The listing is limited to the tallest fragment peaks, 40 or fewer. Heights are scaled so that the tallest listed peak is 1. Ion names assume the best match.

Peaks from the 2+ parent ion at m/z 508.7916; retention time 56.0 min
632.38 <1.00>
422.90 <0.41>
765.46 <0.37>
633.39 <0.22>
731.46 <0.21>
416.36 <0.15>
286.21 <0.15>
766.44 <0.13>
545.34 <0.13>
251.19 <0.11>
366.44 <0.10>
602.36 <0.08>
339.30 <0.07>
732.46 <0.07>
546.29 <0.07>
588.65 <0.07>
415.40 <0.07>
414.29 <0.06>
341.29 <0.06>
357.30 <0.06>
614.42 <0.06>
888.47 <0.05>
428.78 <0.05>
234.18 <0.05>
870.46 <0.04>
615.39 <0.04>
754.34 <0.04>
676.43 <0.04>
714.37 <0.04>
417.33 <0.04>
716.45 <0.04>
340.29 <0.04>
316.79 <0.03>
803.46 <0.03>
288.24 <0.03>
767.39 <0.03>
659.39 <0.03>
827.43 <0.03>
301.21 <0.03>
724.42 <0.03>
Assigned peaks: {"286.21": "b3 or y2-17", "316.79": "y5(2+)", "366.44": "y6(2+)", "416.36": "y3", "417.33": "y3 13C", "422.90": "y7(2+)", "545.34": "y4", "614.42": "y5-18", "632.38": "y5", "633.39": "y5 13C", "714.37": "b7", "731.46": "y6", "732.46": "y6 13C", "827.43": "y7-17", "870.46": "b8"}
Proposed sequence: GDLVSEIRK
Match confidence: 0.99
Mods: none; Monoisotopic mass: 1015.5662 Da; Precursor mass error: +2.4 ppm; Share of listed intensity explained: 61%; Backbone bonds with an ion: 7 of 8; Precursor neutral mass: 1015.569 Da; Order taken from the database: G1-D2

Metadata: Digestion: trypsin. Fragmentation technique: CID. Low-resolution MS/MS; allow 0.5 m/z on fragment masses.